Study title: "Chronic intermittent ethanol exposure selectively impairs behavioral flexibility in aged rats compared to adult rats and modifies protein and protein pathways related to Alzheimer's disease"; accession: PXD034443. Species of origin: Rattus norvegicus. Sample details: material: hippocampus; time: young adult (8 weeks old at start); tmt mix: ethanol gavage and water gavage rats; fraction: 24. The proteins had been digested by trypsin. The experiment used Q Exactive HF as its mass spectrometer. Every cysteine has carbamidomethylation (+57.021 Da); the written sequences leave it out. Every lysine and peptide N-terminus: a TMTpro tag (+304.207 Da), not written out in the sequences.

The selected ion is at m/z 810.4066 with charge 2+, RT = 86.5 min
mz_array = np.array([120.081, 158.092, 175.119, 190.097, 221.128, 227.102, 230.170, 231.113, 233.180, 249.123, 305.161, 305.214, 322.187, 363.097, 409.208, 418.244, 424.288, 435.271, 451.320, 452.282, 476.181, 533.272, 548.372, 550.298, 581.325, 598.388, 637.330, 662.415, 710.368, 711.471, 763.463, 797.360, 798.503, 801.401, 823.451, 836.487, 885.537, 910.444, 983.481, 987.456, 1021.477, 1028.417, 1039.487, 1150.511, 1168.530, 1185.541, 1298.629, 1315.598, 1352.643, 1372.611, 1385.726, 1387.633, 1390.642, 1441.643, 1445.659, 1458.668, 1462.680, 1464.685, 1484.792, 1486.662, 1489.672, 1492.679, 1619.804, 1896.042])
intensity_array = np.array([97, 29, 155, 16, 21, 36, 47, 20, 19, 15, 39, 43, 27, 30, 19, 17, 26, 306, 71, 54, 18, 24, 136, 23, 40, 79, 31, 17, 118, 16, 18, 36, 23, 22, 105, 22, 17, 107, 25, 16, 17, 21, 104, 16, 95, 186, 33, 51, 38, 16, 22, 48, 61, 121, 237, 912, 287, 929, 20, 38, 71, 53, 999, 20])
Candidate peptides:
1. FEELCSDLFR, 99%
PTMs: only the fixed ones
Formula: C66[13C]7H111N15[15N]2O22S
Calculated mass: 1618.7986 Da
Mass error: +0.0 ppm
Matched intensity: 44%
Cleavages seen: 9 of 9
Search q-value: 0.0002
Protein: Heat shock 70 kDa protein 1B (Hspa1b, P0DMW1)
Species: Rattus norvegicus
Observed mass: 1618.799 Da
Residues whose order the peaks leave open: none
Peak labels:
mz,ion
120.081,immonium F
158.092,y1-NH3
175.119,y1
305.161,y2-NH3
305.214,whole tag
322.187,y2
363.097,internal CSD
418.244,y3-NH3
424.288,a1
435.271,y3
452.282,b1
476.181,internal LCSD
533.272,y4-NH3
550.298,y4
581.325,b2
637.330,y5
710.368,b3
797.360,y6
801.401,p-H2O++
823.451,b4
910.444,y7
983.481,b5
1021.477,y8-H2O
1039.487,y8
1150.511,y9-H2O
1168.530,y9
1185.541,b7
1298.629,b8
1619.804,p